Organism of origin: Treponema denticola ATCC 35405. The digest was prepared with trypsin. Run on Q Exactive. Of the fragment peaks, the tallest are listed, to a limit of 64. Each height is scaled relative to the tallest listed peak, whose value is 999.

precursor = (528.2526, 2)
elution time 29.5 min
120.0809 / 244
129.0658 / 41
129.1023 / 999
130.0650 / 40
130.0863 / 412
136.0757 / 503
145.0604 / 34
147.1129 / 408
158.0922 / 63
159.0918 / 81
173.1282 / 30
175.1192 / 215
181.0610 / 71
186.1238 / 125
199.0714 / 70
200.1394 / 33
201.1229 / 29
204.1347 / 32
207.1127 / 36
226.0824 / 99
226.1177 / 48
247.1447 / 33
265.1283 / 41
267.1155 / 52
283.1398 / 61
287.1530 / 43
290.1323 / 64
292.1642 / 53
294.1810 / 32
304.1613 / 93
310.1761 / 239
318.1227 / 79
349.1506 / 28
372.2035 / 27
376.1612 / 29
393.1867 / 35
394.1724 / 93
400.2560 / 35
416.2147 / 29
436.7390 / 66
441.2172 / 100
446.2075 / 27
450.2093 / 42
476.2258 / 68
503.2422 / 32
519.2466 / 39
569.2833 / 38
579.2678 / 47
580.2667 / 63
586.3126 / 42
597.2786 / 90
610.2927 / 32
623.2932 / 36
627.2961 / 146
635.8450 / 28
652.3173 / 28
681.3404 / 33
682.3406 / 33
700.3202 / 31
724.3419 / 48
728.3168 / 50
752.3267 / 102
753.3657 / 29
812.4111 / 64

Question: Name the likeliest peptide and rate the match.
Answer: ENGKWMYK
Estimated confidence: very high

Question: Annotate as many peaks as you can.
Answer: 129.1023 is y1-H2O, 130.0863 is y1-NH3, 136.0757 is imm. Y, 147.1129 is y1, 159.0918 is imm. W, 226.0824 is b2-H2O, 292.1642 is y2-H2O, 310.1761 is y2, 372.2035 is internal-GKW, 441.2172 is y3, 503.2422 is internal-GKWM, 519.2466 is precursor-H2O++, 597.2786 is b5-H2O, 627.2961 is y4, 728.3168 is b6-H2O, 812.4111 is y6

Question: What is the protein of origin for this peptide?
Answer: Lipoprotein, putative (TDE_1072, Q73NT0), residues 210 to 217.

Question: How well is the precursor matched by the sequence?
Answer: theoretical_mz=528.2526; error=0.0 ppm.

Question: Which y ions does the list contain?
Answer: y1, y2, y3, y4 and y6.

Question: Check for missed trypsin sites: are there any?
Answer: No cut occurred after K4, so the count is 1.